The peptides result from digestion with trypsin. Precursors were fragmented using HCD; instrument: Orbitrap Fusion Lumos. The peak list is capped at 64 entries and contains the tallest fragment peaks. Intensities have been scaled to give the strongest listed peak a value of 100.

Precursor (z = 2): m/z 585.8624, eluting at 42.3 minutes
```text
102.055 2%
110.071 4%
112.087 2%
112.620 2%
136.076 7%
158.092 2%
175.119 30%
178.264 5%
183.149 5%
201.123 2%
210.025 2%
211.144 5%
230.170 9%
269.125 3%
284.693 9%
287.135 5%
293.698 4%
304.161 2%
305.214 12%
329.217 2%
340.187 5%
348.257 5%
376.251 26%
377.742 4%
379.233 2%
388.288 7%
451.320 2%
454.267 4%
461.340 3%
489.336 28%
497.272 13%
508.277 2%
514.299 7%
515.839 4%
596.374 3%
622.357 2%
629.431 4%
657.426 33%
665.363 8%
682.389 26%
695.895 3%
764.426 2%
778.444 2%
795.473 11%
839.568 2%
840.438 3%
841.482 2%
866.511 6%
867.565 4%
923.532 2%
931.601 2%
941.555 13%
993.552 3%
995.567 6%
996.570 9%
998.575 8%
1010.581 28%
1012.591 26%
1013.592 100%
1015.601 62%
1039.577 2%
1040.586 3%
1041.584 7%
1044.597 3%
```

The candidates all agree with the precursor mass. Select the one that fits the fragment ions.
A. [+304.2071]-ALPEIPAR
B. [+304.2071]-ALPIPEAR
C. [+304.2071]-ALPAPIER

Answer: C ([+304.2071]-ALPAPIER). b and y ion matches: 5 for A, 5 for B and 9 for C.

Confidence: very likely, 95%
Ion assignments:
102.055 E immonium
112.087 R-17 immonium
158.092 y(1)-17
175.119 y(1)
287.135 y(2)-17
304.161 y(2)
305.214 cleaved tag
340.187 int PIE
348.257 a(1)
376.251 b(1)
379.233 int LPAP
461.340 a(2)
489.336 b(2)
497.272 y(4)-17
508.277 int PAPIE
514.299 y(4)
629.431 a(4)
657.426 b(4)
665.363 y(6)-17
682.389 y(6)
778.444 y(7)-17
795.473 y(7)
839.568 a(6)
867.565 b(6)